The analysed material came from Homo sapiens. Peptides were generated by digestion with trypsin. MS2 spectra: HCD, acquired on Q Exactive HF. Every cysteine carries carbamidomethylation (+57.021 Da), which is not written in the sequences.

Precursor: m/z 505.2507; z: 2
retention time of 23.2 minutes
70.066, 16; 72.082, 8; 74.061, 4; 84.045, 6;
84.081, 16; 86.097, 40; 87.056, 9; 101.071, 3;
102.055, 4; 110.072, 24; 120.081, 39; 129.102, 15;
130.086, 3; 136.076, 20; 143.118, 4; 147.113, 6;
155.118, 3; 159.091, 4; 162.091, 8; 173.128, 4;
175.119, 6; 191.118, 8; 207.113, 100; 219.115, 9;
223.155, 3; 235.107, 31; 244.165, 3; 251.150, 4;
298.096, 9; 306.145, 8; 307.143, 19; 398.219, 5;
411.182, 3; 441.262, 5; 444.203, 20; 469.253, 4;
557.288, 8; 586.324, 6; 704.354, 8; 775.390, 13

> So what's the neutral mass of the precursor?
The value is 1008.487 Da, the product of (m/z − 1.00728) and 2.

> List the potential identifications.
SFAFLHCK [secure]

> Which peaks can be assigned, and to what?
84.081 -> immonium K-NH3, 86.097 -> immonium L/I, 110.072 -> immonium H, 120.081 -> immonium F, 129.102 -> y1-H2O+, 130.086 -> y1-NH3+, 147.113 -> y1+, 191.118 -> internal-FA-CO, 207.113 -> a2+, 219.115 -> internal-FA, 223.155 -> internal-LH-CO, 235.107 -> b2+, 251.150 -> internal-LH, 298.096 -> internal-HC, 306.145 -> b3+, 307.143 -> y2+, 398.219 -> internal-FLH, 411.182 -> internal-LHC, 444.203 -> y3+, 469.253 -> internal-AFLH, 557.288 -> y4+, 704.354 -> y5+, 775.390 -> y6+

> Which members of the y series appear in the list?
y1, y2, y3, y4, y5 and y6.

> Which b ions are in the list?
b2 and b3.